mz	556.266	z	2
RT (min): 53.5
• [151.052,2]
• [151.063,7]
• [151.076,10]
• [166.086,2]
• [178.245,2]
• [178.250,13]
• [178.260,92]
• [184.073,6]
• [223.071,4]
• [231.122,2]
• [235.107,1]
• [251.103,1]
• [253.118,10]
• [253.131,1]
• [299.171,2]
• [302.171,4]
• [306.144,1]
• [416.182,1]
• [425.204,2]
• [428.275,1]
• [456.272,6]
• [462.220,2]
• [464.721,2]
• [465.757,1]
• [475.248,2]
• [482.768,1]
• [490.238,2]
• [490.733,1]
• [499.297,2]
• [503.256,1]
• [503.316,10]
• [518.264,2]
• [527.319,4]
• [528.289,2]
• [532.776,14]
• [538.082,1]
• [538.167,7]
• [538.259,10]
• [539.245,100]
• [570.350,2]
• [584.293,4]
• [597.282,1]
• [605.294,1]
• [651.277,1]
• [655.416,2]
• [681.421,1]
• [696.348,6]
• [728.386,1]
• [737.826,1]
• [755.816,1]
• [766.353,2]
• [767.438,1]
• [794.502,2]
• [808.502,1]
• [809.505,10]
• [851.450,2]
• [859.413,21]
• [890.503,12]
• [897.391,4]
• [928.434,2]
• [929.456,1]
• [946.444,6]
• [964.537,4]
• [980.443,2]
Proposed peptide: LTMNHVYSF
Estimated confidence: 0.90
Mods: none | Chemical formula: C51H74N12O14S | Monoisotopic mass: 1110.5168 Da | Explained intensity: 14% | Cleavages seen: 6 of 8 | Species: Homo sapiens | Precursor neutral mass: 1110.517 Da | Stretches of unproven order: L1-T2, N4-H5
Marked peaks:
  859.413 b7
  253.118 y2
  946.444 b8
  696.348 b6
  897.391 y7
  928.434 b8-H2O
  766.353 y6
  464.721 b8-H2O++
  166.086 y1
  416.182 y3
  597.282 b5
  235.107 y2-H2O

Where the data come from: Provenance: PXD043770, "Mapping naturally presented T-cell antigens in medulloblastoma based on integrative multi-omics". The analysed material came from Homo sapiens. Conditions of this sample: material: brain tumor tissue; clinical group: medulloblastoma; extract: HLA class I immunoprecipitation (W6/32). The workflow contained no protease digestion step. Tandem mass spectra were obtained on Orbitrap Fusion Lumos by means of CID fragmentation.